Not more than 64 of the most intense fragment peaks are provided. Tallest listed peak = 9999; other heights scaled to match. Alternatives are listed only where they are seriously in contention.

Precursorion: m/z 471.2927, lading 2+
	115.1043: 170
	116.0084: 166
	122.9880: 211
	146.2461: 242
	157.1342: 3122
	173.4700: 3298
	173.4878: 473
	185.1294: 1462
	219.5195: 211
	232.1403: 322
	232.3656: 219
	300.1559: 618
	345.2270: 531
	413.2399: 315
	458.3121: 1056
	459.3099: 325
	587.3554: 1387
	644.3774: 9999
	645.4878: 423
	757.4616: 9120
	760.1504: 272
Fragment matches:
y_2 +GR	232.14
y_3 +L	345.23
y_4 +L	458.31
y_5 +E	587.36
y_6 +G	644.38
y_7 +I	757.46
b_2 +AI	185.13
a_2	157.13
IGE internal	300.16
IIGE internal	413.24
Sequences that fit: {"AIIGELLGR": "99%"}
Mods: none; Elemental formula: C42H76N12O12; Intensity explained: 82%; Backbone bonds with an ion: 6 of 8; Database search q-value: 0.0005; Organism: Schizosaccharomyces japonicus

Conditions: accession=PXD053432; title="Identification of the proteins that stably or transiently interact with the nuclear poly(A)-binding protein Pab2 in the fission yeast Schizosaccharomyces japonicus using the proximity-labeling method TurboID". Organism of origin: Schizosaccharomyces japonicus. Recorded for this sample: material: vegetative cells; genotype: parental strain (untagged); treatment: no bait (parental control); extract: streptavidin enrichment of biotinylated proteins. Digestion enzyme: trypsin. Run on Orbitrap Fusion, fragmented with HCD.